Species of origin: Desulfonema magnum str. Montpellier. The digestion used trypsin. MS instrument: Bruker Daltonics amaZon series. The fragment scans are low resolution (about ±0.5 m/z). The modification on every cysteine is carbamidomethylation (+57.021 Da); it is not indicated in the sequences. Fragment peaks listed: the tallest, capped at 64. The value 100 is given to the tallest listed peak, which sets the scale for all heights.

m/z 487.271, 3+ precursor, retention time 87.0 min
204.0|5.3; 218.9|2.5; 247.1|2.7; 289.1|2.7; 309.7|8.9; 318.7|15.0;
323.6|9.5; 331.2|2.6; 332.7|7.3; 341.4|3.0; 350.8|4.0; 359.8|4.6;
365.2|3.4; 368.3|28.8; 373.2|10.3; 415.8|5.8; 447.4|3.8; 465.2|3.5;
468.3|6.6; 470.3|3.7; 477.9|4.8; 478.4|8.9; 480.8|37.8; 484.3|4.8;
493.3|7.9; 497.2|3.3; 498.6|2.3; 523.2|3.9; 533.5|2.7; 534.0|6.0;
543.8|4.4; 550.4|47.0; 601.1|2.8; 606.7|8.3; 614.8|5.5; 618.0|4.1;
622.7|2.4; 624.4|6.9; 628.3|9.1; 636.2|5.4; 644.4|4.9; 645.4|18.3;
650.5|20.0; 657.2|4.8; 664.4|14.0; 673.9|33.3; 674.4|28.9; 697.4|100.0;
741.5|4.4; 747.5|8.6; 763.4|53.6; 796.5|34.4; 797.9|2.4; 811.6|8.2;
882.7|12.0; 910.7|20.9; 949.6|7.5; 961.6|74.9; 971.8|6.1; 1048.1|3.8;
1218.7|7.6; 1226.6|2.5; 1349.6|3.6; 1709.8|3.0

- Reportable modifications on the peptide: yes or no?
  No reportable modification.

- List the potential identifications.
  IGAVHSVVFGGFAAK, 99%

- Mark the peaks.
  218.9 (y4++), 493.3 (y5+), 550.4 (y6+), 697.4 (y7+), 796.5 (y8+), 1218.7 (y12+), 645.4 (y13++), 673.9 (y14++), 478.4 (b5+), 664.4 (b7+), 332.7 (b7++), 763.4 (b8+), 910.7 (b9+), 484.3 (b10++), 373.2 (b8-H2O++), 949.6 (b10-H2O+), 368.3 (y11-H2O+++ or y11-NH3+++)

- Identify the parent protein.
  Propionate-CoA ligase (prpE2, A0A975BU89), residues 134 to 148; number of other genes with the same peptide: 1.

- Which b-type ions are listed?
  b5, b7, b8, b9 and b10.

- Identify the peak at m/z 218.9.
  For m/z 218.9, the assignment is y4++: the last 4 residues (FAAK), charge 2+.

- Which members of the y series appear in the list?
  y4, y5, y6, y7, y8, y12, y13 and y14.